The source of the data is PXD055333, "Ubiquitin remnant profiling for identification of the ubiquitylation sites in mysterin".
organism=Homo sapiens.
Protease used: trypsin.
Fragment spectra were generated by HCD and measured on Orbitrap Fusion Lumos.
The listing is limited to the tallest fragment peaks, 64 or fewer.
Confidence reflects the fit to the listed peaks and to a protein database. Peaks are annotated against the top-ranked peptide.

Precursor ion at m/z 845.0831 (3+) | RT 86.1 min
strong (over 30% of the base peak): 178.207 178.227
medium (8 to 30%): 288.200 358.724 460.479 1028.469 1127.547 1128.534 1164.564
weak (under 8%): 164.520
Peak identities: 288.200 -> y2, 1028.469 -> b9, 1127.547 -> b10, 1164.564 -> y11
Best match: HGEIDYEAIVK[GG]LSDGFNGADLR
Certainty: low